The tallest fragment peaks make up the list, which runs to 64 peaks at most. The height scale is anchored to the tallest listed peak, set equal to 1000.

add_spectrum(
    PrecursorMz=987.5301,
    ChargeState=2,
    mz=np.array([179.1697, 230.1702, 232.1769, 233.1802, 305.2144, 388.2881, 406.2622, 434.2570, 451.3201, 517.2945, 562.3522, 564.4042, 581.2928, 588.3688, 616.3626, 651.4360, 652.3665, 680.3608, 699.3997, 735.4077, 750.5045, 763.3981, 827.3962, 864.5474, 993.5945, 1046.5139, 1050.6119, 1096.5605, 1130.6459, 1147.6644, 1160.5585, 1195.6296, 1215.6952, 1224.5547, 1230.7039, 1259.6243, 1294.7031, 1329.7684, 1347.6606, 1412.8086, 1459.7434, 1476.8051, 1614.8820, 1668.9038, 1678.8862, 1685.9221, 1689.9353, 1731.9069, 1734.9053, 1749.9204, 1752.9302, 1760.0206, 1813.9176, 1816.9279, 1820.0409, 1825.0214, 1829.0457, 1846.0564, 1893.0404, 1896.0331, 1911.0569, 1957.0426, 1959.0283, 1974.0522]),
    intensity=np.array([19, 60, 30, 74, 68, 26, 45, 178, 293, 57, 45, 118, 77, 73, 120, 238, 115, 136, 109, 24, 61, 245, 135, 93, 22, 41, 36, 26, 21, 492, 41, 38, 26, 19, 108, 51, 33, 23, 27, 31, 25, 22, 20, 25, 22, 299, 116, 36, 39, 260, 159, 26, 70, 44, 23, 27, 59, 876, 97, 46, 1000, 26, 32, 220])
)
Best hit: [TMTpro]-EM[Oxidation]VM[Oxidation]PGENVSLK[TMTpro] (0.99)
Modifications: a TMTpro tag on the N-terminus, oxidation on M2, oxidation on M4 and a TMTpro tag on K12
Error: -0.1 ppm
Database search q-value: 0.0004
Precursor neutral mass: 1973.046 Da
Annotated peaks:
451.3201	y1
564.4042	y2
651.4360	y3
750.5045	y4
864.5474	y5
993.5945	y6
1050.6119	y7
1147.6644	y8
1294.7031	y9
434.2570	b1
581.2928	b2
680.3608	b3
827.3962	b4
1224.5547	b8
517.2945	y7-NH3^2
1130.6459	y8-NH3
1230.7039	y9-CH4SO
1329.7684	y10-CH4SO
1476.8051	y11-CH4SO
616.3626	b3-CH4SO
763.3981	b4-CH4SO
1046.5139	b7-CH4SO
1160.5585	b8-CH4SO
1259.6243	b9-CH4SO
1459.7434	b11-CH4SO
406.2622	a1
652.3665	a3
1974.0522	p
305.2144	tag ion

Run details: Derived from Python bivittatus. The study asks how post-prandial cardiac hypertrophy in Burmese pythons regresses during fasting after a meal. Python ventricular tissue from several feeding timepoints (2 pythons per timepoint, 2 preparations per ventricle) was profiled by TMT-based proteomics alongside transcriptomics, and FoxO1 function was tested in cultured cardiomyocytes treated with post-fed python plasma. The sample: material: heart ventricle tissue; mixed: pooled feeding timepoints (TMT multiplex). The digesting enzyme was trypsin. The mass spectrometer was Q Exactive HF-X. Processing: isotope clusters collapsed and converted to charge 1; other peaks left as measured.